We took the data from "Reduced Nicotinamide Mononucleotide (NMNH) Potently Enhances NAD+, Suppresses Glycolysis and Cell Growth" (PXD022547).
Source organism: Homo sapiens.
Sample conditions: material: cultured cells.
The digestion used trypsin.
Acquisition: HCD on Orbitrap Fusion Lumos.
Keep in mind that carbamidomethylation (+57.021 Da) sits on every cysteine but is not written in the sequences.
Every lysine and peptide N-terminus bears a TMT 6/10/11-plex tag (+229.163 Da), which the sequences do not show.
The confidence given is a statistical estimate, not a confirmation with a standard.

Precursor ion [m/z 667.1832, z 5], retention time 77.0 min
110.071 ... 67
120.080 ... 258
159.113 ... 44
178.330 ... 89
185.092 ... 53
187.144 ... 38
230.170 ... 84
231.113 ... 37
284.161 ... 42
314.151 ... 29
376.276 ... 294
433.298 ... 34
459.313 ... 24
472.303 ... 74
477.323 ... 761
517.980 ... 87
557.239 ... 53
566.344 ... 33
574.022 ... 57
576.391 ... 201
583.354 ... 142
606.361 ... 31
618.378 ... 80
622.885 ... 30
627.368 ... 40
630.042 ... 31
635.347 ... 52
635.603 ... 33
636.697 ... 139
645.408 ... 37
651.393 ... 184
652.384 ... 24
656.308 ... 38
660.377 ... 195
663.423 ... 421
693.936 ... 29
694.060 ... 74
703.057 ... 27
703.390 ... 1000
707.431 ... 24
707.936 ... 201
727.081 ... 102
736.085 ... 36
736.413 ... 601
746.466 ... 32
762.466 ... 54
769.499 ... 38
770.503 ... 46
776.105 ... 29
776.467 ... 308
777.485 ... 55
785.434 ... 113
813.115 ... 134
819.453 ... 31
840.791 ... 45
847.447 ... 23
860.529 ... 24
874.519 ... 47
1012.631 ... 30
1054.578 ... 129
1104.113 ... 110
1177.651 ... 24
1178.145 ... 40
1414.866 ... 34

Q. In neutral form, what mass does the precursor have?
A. Taking the proton mass 1.00728 off the m/z and then multiplying by 5 gives 3330.880 Da.

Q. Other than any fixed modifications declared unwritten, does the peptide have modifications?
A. No modification to report.

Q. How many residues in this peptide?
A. It has 24 residues.

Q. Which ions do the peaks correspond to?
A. b15^3 703.390; y2 477.323; b16^3 736.413; y4 663.423; b10^2 776.467; y1 376.276; F immonium 120.080; b9^2 707.936; y3 576.391; b14^3 660.377; b8^2 651.393; b12^3 583.354; b13^3 636.697; b15^2 1054.578; b17^3 785.434; b16^2 1104.113; b10^3 517.980; cleaved tag 230.170; b4^2 472.303; H immonium 110.071; int(PVCAE) 557.239; b12^2 874.519; b17^2+i 1178.145; int(PVCAEV) 656.308; y4-H2O 645.408; b9 1414.866; b6^2 566.344; b7^2 622.885; y2-H2O 459.313; b17^2 1177.651; y6-NH3 860.529

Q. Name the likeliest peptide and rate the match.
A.
  KQLDSTIGIHPVCAEVFTTLSVTK (99%)